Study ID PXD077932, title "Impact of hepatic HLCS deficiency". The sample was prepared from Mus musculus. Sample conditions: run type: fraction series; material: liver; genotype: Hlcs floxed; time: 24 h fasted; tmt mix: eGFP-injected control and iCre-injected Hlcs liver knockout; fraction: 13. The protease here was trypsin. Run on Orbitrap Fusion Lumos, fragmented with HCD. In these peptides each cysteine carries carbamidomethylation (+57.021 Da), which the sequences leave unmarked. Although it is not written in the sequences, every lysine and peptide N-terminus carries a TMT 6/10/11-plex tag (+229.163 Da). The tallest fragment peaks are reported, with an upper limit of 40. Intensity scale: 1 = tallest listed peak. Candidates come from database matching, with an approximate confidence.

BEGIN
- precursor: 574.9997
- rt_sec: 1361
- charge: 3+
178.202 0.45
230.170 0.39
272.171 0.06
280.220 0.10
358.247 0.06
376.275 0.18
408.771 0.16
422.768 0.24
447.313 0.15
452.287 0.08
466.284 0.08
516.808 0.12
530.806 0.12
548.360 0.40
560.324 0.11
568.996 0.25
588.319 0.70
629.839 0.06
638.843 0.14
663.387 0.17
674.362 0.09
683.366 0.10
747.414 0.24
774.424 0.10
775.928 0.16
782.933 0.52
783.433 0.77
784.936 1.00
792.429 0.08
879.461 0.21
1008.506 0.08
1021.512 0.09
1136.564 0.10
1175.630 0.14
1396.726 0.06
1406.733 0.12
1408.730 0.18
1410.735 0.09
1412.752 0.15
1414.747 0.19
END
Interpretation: KQESEDTAK (almost certain)
Monoisotopic mass: 1721.9768 Da | Error: +0.3 ppm | Backbone bonds with an ion: 8 of 8 | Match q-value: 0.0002 | Source protein: Tyrosine-protein phosphatase non-receptor type 6 (Ptpn6, P29351) | Residues: 233-241 | Protein's organism: Mus musculus | Measured neutral mass: 1721.977 Da | Order not shown by the fragments: none
Assignments: tag ion (230.170) | b2²⁺ (358.247) | y1 (376.275) | b3²⁺ (422.768) | y2 (447.313) | b4²⁺ (466.284) | b5²⁺ (530.806) | y3 (548.360) | prec-H2O³⁺ (568.996) | b6²⁺ (588.319) | b7-H2O²⁺ (629.839) | b7²⁺ (638.843) | y4 (663.387) | b8²⁺ (674.362) | y5-H2O (774.424) | y5 (792.429) | y6 (879.461) | y7 (1008.506) | y8 (1136.564) | b6 (1175.630)